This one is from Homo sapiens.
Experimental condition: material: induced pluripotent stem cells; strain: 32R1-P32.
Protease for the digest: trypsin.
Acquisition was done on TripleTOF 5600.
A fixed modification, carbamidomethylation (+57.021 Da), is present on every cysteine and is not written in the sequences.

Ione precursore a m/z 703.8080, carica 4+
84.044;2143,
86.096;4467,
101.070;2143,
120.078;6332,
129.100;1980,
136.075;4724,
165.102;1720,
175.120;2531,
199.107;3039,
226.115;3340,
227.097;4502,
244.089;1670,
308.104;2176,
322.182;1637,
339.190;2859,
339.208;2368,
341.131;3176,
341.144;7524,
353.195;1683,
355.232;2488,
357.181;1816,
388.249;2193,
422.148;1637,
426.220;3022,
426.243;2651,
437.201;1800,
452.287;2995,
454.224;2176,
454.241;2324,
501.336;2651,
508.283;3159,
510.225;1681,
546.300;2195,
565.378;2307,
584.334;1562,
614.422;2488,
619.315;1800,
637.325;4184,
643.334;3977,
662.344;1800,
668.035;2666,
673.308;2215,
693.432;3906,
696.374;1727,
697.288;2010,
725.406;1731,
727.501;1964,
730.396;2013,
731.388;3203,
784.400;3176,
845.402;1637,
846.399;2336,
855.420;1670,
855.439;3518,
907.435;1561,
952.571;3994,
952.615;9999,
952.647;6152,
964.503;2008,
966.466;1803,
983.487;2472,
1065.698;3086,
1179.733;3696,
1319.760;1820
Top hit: FCNVDDDELREYCIQAFESFVR - 0.90
Modifications: only the fixed ones | Theoretical neutral mass: 2811.2269 Da | Source protein: Cullin-associated NEDD8-dissociated protein 1 (CAND1, Q86VP6) | Location: 263-284 | Species: Homo sapiens | Measured neutral mass: 2811.203 Da
Peak identities: 84.044 -> immonium E-H2O, 86.096 -> immonium L/I, 101.070 -> immonium Q, 120.078 -> immonium F, 136.075 -> immonium Y, 175.120 -> y1, 308.104 -> b2, 422.148 -> b3, 508.283 -> y4, 619.315 -> y5-H2O, 637.325 -> y5, 697.288 -> b11++, 784.400 -> y6, 855.439 -> y7, 966.466 -> y8-NH3, 983.487 -> y8